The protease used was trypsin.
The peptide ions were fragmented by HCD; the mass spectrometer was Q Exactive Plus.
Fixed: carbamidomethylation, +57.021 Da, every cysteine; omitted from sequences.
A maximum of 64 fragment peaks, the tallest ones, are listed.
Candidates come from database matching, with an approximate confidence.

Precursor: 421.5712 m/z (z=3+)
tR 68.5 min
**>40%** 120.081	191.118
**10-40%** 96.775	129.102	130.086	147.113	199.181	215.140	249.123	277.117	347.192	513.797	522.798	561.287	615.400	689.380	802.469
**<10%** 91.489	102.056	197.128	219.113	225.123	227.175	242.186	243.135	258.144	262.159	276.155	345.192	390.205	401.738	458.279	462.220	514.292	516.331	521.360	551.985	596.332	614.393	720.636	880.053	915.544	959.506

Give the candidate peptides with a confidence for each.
{"AFELLKVDAEK": "99%"}

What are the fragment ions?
{"102.056": "imm E", "120.081": "imm F", "129.102": "y1-H2O", "130.086": "y1-NH3", "147.113": "y1", "191.118": "a2", "199.181": "int(LL-CO)", "215.140": "int(EL-CO)", "219.113": "b2", "225.123": "int(EL-H2O)", "227.175": "int(LL)", "242.186": "int(LK)", "243.135": "int(EL)", "249.123": "int(FE-CO)", "258.144": "y2-H2O", "276.155": "y2", "277.117": "int(FE)", "345.192": "y6++", "347.192": "y3", "401.738": "y7++", "458.279": "y8++", "462.220": "y4", "513.797": "y9-H2O++", "514.292": "y9-NH3++", "522.798": "y9++", "561.287": "y5", "596.332": "y10++", "689.380": "y6", "802.469": "y7", "915.544": "y8"}

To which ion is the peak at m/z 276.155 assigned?
m/z 276.155 is identified as y2, representing the last 2 residues (EK), charge 1+.